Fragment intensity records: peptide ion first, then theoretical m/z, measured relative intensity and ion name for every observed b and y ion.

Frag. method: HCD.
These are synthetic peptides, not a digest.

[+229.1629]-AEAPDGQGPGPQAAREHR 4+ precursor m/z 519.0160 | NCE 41
175.1190	280	y1
301.2073	90	b1
312.1779	240	y2
370.2015	30	y6(2+)
373.5320	80	y10(3+)
430.2499	589	b2
434.2308	30	y7(2+)
441.2205	40	y3
482.7572	180	y8(2+)
501.2870	999	b3
511.2679	280	y9(2+)
559.7943	390	y10(2+)
588.3051	390	y11(2+)
652.3344	20	y12(2+)
680.8451	70	y13(2+)
713.3668	220	b5
738.3585	30	y14(2+)
739.3958	10	y6
770.3882	100	b6
898.4468	20	b7
955.4683	10	b8

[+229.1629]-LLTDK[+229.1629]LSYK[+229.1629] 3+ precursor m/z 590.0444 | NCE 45
343.2543	999	b1
376.2757	490	y1
456.3383	430	b2
515.3391	80	b5(2+)
539.3391	340	y2
548.8602	250	y5(2+)
557.3860	150	b3
571.8811	60	b6(2+)
606.3737	70	y6(2+)
615.3971	80	b7(2+)
626.3711	559	y3
656.8975	90	y7(2+)
672.4130	749	b4
713.4395	60	y8(2+)
739.4551	300	y4
1029.6709	20	b5
1211.7400	30	y6

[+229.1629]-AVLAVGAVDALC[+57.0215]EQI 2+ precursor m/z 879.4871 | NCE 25
132.1019	42	y1
260.1605	562	y2
301.2073	42	b1
389.2031	229	y3
400.2757	146	b2
549.2337	708	y4
584.3969	437	b4
662.3178	146	y5
683.4653	936	b5
733.3549	62	y6
740.4868	208	b6
811.5239	645	b7
848.3818	104	y7
910.5923	832	b8
947.4503	42	y8
1025.6193	500	b9
1075.5088	62	y10
1096.6564	832	b10
1209.7405	999	b11
1245.6144	42	y12
1369.7711	271	b12
1498.8137	187	b13

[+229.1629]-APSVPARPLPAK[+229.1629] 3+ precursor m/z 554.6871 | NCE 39
272.6864	170	y3(2+)
301.2073	829	b1
376.2757	270	y1
377.7549	10	y5(2+)
398.2601	20	b2
447.3128	120	y2
454.7794	500	b7(2+)
455.8054	40	y6(2+)
485.2921	180	b3
491.3240	10	y7(2+)
503.3058	20	b8(2+)
539.8503	180	y8(2+)
544.3656	999	y3
559.8478	50	b9(2+)
584.3605	599	b4
589.3846	30	y9(2+)
632.9006	50	y10(2+)
643.8928	10	b11(2+)
657.4497	60	y4
681.4269	999	y11(2+)
1078.6935	50	y8

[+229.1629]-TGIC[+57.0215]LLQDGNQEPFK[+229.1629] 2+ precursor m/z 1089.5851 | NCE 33
331.2179	160	b1
376.2757	470	y1
388.2393	90	b2
501.3234	210	b3
620.3969	999	y3
661.3541	310	b4
749.4395	130	y4
774.4381	290	b5
877.4981	110	y5
887.5222	240	b6
991.5410	60	y6
1015.5807	160	b7
1048.5625	290	y7
1130.6077	340	b8
1163.5895	130	y8
1291.6479	100	y9
1301.6721	50	b10
1404.7321	70	y10
1429.7307	50	b11
1558.7733	140	b12

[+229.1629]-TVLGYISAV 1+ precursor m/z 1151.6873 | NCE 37
189.1234	10	y2
331.2179	829	b1
430.2863	889	b2
543.3704	529	b3
600.3918	999	b4
763.4551	589	b5
876.5392	150	b6
963.5712	90	b7
1034.6084	10	b8

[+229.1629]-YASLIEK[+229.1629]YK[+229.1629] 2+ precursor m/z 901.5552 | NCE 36
376.2757	999	y1
393.2336	450	b1
464.2707	330	b2
539.3391	310	y2
551.3027	370	b3
664.3867	380	b4
713.9210	140	b8(2+)
777.4708	240	b5
896.5970	330	y3
906.5134	260	b6
1025.6395	420	y4
1138.7236	280	y5
1251.8077	130	y6
1263.7712	140	b7
1338.8397	260	y7
1409.8768	370	y8